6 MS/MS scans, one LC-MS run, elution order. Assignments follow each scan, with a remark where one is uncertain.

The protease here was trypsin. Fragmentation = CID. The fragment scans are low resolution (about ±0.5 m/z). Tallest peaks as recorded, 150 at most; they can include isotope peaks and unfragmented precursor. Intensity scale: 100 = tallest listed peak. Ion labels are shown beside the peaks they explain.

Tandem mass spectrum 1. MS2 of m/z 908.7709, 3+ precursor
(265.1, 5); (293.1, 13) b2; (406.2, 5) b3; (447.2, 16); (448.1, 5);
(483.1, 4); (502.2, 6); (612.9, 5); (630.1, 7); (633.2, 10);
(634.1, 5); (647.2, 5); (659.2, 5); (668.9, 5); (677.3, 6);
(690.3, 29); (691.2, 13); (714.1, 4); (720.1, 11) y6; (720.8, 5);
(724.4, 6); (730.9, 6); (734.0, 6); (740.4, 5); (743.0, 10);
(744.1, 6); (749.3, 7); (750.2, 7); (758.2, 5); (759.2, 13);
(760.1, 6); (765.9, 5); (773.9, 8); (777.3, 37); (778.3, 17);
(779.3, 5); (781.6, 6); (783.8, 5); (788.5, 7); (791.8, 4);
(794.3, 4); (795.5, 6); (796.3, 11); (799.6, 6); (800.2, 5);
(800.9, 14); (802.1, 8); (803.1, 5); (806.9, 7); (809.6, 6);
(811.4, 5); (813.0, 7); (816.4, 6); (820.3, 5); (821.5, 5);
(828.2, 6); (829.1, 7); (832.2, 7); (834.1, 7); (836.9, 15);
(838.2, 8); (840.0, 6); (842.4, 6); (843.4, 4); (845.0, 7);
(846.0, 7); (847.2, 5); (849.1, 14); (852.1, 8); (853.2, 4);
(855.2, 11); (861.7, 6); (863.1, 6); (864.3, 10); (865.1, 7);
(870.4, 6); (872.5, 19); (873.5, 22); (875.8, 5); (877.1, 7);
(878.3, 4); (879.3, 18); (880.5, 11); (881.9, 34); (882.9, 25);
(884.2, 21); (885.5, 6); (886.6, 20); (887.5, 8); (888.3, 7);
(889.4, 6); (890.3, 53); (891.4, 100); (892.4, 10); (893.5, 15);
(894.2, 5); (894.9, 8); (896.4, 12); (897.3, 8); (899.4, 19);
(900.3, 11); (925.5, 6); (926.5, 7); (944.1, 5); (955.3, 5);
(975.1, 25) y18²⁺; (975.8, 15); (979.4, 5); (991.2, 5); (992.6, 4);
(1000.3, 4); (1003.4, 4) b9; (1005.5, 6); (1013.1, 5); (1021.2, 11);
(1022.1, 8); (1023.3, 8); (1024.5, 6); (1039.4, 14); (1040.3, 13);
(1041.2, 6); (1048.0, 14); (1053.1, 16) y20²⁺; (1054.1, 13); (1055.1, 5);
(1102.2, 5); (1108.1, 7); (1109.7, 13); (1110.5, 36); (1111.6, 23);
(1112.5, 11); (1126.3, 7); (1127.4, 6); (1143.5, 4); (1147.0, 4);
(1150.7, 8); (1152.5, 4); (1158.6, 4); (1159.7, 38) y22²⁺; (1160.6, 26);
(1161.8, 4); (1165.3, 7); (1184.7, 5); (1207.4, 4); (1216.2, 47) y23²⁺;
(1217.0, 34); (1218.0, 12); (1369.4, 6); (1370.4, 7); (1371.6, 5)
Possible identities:
1. YEIVNGVVEVEGAANETTKEEGEEK with an M+1 precursor	toss-up
2. YEIVN(deam)GVVEVEGAANETTKEEGEEK	long shot
Deamidation and a 13C precursor both add about 1 Da.

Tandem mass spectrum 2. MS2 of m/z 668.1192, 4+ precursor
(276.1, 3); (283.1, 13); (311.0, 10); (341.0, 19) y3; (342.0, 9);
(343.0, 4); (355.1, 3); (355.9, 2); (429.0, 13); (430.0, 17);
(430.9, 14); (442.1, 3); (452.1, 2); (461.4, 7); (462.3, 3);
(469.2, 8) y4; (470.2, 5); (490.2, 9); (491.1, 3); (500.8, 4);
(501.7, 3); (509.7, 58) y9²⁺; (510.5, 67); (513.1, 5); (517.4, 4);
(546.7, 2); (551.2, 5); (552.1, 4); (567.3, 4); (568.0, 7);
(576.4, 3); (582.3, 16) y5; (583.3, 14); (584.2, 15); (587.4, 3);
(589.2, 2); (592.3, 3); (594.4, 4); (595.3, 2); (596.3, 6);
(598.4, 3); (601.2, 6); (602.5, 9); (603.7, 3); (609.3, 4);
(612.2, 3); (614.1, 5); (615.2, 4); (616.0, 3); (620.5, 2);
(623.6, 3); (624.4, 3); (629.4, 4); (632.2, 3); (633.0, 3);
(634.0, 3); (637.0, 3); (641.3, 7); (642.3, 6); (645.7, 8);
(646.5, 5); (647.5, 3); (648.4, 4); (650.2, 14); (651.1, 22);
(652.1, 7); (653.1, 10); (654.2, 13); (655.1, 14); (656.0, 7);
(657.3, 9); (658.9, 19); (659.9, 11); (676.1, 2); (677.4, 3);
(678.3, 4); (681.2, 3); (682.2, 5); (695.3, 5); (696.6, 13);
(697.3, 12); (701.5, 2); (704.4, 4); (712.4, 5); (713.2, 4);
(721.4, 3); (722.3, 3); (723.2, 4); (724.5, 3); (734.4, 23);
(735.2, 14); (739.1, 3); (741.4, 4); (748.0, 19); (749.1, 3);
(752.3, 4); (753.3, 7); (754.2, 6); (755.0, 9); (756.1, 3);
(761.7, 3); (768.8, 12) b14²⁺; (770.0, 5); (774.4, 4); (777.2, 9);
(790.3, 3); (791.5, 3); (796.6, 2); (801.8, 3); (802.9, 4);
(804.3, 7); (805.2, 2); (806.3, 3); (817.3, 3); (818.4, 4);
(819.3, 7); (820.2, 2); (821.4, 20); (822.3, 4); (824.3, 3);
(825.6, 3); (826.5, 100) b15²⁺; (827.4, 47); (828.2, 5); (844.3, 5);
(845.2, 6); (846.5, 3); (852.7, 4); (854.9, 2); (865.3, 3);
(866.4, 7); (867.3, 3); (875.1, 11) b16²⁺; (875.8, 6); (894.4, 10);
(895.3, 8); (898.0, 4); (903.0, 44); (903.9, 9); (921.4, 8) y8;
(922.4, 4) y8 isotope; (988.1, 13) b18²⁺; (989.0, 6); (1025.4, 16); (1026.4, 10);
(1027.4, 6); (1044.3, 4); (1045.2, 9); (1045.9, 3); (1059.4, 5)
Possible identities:
1. AVEKPIYN(deam)HVTGLLDPPELIQPPK	likely

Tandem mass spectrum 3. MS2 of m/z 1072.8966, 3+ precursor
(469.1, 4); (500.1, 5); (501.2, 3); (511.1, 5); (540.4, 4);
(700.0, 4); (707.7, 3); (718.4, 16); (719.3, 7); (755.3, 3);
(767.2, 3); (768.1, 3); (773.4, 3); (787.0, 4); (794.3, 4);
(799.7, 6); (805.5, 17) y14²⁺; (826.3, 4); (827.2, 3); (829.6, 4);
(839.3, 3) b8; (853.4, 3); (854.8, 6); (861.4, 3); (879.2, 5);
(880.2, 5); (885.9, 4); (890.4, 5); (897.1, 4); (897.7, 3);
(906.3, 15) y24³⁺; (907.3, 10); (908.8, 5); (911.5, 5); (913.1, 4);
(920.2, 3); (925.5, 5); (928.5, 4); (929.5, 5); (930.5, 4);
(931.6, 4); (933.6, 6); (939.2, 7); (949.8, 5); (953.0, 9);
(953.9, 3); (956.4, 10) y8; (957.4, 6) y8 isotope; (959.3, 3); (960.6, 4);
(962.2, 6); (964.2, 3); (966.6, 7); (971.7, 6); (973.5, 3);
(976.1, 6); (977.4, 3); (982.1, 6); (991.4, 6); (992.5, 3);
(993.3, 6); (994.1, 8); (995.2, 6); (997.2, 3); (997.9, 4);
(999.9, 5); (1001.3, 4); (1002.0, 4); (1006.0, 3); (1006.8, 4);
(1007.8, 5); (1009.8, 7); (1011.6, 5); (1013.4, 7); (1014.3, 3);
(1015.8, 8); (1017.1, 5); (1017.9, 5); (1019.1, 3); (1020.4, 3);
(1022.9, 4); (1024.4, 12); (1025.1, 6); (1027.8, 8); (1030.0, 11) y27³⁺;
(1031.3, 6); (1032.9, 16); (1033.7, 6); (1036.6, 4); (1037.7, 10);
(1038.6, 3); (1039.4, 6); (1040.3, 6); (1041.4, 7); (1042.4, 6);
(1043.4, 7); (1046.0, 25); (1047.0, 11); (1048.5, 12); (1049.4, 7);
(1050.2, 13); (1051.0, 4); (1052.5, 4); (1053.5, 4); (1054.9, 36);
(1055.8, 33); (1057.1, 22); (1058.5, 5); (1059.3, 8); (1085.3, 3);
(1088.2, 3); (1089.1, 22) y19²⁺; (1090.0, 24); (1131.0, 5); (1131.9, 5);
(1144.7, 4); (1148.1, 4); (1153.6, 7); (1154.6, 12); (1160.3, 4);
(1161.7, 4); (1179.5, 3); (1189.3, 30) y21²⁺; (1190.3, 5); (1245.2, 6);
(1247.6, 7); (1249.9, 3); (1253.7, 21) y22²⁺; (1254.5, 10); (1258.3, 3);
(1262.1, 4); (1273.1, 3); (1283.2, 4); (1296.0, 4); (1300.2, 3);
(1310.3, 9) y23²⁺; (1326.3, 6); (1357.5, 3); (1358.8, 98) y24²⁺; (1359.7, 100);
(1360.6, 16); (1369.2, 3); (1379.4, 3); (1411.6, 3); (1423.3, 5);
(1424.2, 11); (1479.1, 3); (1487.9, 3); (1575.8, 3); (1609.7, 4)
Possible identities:
1. AGLEEPIEAEPELEVPKDLVTPSQLNELR with an M+1 precursor	very likely
Mods: none; Calculated monoisotopic mass: 3214.6609 Da; Intensity explained: 20%; Bond coverage: 8 of 28; Residues the ladder does not order: A1-G2, L3-E5, A9-E10, P11-V15, P16-T21, P22-R29

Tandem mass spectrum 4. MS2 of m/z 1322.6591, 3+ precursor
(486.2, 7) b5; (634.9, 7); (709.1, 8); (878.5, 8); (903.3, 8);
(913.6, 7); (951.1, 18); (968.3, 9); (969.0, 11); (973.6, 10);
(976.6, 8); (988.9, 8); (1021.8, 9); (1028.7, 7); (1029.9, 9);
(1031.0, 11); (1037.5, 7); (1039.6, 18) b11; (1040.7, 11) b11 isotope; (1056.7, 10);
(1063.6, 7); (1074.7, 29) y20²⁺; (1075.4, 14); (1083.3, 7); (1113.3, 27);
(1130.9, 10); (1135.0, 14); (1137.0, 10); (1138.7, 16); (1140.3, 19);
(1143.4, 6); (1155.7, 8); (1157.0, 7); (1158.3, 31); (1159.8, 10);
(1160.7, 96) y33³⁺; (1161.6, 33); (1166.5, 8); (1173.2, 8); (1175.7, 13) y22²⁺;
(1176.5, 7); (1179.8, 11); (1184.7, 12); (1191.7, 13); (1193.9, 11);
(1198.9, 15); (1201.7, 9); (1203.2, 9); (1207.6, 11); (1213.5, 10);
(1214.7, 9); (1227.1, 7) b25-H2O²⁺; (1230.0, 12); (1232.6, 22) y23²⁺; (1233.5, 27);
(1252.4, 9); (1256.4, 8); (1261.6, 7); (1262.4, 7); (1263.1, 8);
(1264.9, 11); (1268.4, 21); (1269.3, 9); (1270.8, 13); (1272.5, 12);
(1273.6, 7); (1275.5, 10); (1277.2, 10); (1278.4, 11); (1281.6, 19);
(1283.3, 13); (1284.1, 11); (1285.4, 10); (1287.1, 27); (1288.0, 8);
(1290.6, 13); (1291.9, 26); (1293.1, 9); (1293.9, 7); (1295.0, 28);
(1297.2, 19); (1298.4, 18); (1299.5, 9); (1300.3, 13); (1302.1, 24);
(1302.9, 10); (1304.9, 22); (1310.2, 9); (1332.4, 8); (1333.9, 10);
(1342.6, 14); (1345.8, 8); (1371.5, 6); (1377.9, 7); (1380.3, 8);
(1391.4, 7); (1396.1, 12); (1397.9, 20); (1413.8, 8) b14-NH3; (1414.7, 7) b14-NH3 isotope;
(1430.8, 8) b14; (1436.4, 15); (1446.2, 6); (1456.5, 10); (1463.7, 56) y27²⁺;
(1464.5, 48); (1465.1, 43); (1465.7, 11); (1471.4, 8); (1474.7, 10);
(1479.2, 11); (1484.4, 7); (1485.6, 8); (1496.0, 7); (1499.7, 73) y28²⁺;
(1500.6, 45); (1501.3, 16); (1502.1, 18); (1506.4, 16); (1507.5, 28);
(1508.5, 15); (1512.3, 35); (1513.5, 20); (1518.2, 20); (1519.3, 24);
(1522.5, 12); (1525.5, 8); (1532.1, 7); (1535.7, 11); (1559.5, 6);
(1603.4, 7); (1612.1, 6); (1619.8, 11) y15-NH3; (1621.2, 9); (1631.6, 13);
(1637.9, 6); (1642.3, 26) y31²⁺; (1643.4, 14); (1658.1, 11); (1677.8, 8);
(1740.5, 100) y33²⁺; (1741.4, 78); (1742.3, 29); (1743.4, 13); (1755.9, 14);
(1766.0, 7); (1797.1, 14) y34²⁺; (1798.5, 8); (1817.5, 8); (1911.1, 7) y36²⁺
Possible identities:
1. GSEVIPVSQAAPFFANSDPDMPAAAVSAAQVHDWLLQK with an M+1 precursor	very likely
Mods: none; Calculated monoisotopic mass: 3963.9465 Da; Intensity explained: 22%; Bond coverage: 10 of 37; Residues the ladder does not order: G1-S2, E3-V4, P6-V7, S8-A10, P12-F14, S17-D18, P19-K38

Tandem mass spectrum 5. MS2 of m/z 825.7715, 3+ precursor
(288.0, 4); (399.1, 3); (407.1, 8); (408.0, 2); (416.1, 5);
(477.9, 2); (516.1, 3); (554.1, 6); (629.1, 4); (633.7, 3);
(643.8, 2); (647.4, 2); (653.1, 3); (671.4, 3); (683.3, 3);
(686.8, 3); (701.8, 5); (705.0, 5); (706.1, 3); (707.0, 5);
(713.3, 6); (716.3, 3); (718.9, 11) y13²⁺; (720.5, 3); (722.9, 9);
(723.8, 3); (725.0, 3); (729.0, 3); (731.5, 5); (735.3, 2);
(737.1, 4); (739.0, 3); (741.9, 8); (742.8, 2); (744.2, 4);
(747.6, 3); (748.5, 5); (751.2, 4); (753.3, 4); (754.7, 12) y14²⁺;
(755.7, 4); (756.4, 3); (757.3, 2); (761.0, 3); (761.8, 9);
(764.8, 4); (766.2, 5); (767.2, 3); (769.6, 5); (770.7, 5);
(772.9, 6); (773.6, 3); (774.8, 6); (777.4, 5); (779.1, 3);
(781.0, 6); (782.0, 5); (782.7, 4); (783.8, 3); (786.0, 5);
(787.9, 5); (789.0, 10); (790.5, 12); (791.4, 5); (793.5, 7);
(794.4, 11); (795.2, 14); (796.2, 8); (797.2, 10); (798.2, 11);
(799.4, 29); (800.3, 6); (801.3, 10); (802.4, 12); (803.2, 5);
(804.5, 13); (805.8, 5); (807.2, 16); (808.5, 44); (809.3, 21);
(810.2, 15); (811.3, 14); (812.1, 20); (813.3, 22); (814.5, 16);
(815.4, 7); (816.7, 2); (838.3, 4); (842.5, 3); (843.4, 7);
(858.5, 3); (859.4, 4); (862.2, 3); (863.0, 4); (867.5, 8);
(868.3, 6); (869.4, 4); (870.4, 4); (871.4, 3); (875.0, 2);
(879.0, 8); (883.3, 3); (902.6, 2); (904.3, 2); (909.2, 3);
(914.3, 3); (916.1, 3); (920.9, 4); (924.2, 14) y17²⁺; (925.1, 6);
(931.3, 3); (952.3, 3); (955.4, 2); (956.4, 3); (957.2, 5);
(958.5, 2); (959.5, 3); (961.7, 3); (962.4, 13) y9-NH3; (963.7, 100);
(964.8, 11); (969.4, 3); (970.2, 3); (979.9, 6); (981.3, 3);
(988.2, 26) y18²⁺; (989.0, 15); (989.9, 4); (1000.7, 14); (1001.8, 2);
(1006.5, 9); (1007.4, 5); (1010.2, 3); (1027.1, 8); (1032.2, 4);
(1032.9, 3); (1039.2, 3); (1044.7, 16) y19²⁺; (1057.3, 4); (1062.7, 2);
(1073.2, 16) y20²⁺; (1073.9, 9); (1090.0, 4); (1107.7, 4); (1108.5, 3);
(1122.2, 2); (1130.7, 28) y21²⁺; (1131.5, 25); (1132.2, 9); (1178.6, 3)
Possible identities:
1. SQN(deam)GIQLLLAAEQEAQHIVNAAR	likely

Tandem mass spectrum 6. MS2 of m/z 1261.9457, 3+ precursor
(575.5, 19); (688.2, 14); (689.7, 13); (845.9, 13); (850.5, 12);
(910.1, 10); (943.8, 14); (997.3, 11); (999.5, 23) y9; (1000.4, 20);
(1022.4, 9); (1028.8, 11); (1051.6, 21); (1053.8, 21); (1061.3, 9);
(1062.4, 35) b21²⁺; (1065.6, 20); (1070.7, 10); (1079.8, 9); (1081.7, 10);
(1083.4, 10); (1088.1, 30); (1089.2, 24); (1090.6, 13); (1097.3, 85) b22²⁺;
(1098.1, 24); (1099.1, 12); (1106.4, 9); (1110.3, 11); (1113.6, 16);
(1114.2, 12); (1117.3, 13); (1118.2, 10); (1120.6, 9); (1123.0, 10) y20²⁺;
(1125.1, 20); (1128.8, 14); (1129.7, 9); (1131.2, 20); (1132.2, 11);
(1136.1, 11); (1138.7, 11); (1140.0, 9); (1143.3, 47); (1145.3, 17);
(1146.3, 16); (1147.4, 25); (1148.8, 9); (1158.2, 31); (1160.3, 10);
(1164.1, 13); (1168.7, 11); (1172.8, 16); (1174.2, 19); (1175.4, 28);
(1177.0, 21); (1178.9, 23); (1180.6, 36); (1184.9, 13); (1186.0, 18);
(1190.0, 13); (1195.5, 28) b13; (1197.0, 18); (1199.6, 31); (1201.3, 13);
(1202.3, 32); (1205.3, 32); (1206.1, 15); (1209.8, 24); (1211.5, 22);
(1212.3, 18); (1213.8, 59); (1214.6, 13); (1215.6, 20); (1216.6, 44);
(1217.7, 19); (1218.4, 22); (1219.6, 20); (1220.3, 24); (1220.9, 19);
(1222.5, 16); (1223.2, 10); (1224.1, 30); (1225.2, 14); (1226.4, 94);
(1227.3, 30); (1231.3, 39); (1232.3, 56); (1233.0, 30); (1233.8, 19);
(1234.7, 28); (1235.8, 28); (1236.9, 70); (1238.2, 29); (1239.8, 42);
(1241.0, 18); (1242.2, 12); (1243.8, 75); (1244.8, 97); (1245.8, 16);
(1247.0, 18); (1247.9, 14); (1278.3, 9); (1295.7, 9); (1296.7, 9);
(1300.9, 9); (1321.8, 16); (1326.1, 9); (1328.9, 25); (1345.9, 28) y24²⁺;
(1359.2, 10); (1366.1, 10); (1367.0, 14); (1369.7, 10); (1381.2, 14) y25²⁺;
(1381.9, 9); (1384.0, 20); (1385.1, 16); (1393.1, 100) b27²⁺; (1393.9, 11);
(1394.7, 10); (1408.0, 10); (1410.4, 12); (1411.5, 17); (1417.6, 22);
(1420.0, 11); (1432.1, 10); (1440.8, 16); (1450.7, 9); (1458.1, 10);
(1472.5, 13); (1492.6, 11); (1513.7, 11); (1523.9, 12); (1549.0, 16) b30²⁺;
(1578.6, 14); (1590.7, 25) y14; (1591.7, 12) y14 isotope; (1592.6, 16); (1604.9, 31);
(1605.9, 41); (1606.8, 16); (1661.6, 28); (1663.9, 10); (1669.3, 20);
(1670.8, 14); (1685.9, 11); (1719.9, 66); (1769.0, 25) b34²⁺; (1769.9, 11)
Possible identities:
1. DLPN(deam)GGLANVAATVMNLHGFEAPSDYEPTLIEVVDN	toss-up
2. DLPNGGLANVAATVMN(deam)LHGFEAPSDYEPTLIEVVDN	long shot
3. DLPNGGLAN(deam)VAATVMNLHGFEAPSDYEPTLIEVVDN	long shot
Positional isomers that this scan does not fully resolve.